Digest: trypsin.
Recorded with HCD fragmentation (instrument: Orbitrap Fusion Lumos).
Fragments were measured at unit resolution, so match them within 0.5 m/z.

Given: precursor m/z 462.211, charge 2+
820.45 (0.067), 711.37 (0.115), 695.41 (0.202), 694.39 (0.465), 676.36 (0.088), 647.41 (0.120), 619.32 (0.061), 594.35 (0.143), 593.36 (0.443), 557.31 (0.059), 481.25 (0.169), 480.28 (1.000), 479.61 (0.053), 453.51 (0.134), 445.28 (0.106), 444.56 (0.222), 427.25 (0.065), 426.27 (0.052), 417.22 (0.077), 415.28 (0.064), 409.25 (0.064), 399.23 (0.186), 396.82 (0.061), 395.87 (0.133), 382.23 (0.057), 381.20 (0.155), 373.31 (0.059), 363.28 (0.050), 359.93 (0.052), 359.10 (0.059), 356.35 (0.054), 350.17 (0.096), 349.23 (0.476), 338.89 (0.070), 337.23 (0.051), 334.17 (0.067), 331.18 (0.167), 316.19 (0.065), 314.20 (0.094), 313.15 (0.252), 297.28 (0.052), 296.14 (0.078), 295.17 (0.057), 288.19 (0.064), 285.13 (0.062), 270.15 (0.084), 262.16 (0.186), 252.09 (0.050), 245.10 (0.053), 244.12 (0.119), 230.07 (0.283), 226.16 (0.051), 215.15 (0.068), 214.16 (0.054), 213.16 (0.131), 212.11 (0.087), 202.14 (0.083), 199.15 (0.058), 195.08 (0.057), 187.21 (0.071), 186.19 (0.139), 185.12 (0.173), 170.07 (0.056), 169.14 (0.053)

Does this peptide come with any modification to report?
Modifications to report: none.

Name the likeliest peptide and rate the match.
1. DNTLMSDK 99%

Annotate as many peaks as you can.
480.28 y4, 349.23 y3, 694.39 y6, 593.36 y5, 230.07 b2, 313.15 b3-H2O, 695.41 y6 13C, 262.16 y2, 481.25 y4 13C, 331.18 b3, 594.35 y5 13C, 453.51 parent-H2O++, 395.87 y7-H2O++, 213.16 b2-NH3, 244.12 y2-H2O, 350.17 y3 13C, 676.36 y6-H2O, 212.11 b2-H2O, 202.14 a2, 427.25 b4-NH3, 557.31 b5-H2O, 426.27 b4-H2O

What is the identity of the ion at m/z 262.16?
You are looking at y2 at m/z 262.16, which corresponds to the last 2 residues (DK), charge 1+.

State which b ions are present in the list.
b2 and b3.

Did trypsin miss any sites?
Missed cleavages: none.

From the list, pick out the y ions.
y2, y3, y4, y5 and y6.